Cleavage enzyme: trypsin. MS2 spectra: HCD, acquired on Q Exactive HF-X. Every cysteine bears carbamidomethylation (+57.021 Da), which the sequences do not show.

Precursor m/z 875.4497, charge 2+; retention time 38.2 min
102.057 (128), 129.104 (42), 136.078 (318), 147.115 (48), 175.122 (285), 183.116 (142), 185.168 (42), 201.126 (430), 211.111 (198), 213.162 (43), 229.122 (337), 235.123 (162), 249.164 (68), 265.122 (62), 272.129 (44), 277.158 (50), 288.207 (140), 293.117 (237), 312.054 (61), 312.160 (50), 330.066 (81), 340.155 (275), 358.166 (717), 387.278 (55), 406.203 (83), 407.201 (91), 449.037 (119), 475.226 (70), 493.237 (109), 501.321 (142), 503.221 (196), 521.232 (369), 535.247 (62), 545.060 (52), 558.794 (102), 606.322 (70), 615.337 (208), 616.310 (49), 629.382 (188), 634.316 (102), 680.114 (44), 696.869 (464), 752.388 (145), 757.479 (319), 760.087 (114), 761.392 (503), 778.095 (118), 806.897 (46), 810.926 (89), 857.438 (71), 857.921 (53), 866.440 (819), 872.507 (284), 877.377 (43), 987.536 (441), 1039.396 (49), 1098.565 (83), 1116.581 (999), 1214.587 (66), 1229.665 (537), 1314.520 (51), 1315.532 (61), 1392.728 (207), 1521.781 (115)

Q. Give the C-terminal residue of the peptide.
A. R = arginine.

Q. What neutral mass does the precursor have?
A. 1748.885 Da, from (m/z − 1.00728) × 2.

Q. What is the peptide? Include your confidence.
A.
1) EVEYIEDDKQNVIR, confident

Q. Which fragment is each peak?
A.
102.06: a1
136.08: imm. Y
175.12: y1
185.17: VI-CO internal
201.13: a2
211.11: b2-H2O
213.16: VI internal
229.12: b2
249.16: YI-CO internal
265.12: EY-CO internal
277.16: YI internal
288.21: y2
293.12: EY internal
340.16: b3-H2O
358.17: b3
387.28: y3
406.20: EYI internal
493.24: a4
501.32: y4
503.22: b4-H2O
521.23: b4
535.25: EYIE internal
558.79: y9²⁺
606.32: a5
615.34: y10²⁺
616.31: b5-H2O
629.38: y5
634.32: b5
696.87: y11²⁺
752.39: y12-H2O²⁺
757.48: y6
761.39: y12²⁺
810.93: y13²⁺
866.44: p-H2O²⁺
872.51: y7
987.54: y8
1098.57: y9-H2O
1116.58: y9
1229.67: y10
1392.73: y11
1521.78: y12